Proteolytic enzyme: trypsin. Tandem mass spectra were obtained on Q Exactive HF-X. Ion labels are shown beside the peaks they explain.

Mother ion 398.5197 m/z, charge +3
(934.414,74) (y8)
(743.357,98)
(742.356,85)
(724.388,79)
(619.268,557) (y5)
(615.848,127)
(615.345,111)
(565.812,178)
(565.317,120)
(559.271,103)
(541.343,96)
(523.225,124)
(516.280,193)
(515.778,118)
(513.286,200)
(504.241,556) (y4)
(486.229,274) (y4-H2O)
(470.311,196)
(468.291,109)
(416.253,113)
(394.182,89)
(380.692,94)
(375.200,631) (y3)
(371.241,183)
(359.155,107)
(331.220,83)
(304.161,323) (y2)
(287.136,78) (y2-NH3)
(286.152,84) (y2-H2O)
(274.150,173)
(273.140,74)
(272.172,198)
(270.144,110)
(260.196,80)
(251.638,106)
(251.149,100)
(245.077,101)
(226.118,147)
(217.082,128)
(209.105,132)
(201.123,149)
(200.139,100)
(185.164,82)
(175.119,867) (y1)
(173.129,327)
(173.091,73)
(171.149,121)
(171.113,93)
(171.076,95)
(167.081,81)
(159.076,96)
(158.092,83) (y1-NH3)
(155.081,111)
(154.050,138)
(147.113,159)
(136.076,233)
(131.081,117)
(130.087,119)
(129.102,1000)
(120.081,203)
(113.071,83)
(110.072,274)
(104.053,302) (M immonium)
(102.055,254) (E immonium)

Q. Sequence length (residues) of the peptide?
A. 10 amino acid residues.

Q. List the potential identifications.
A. MKDSLDEAER - near certain, 98%

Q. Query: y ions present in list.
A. y1, y2, y3, y4, y5 and y8.

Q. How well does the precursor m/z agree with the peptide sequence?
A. The calculated m/z is 398.5204, so the error is -1.8 ppm.

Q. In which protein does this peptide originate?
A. Calreticulin (DPMN_030533, A0A9D4RI67, Dreissena polymorpha), residues 358 to 367.